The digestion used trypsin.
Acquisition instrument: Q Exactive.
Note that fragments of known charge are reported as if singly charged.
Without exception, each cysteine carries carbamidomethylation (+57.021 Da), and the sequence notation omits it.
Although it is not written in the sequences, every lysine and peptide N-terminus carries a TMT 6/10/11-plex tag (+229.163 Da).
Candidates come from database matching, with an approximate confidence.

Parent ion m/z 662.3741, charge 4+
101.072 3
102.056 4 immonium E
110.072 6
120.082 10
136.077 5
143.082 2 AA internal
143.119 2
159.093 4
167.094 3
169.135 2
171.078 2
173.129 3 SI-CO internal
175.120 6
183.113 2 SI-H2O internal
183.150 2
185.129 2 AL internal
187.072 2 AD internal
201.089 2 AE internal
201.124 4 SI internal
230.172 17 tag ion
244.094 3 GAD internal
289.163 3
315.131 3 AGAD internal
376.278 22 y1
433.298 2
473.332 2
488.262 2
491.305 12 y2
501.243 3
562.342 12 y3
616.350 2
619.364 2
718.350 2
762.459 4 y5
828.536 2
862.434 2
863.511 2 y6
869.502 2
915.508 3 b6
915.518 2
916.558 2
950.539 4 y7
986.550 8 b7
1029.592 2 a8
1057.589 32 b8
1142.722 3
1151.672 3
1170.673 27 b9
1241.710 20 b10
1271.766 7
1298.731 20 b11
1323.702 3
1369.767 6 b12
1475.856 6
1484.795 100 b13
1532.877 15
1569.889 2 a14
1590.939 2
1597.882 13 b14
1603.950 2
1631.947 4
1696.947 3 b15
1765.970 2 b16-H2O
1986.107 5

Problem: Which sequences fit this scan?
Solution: RAESIEAALAGADIVSTVTADK (confidence 99%)

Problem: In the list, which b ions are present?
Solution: b6, b7, b8, b9, b10, b11, b12, b13, b14 and b15.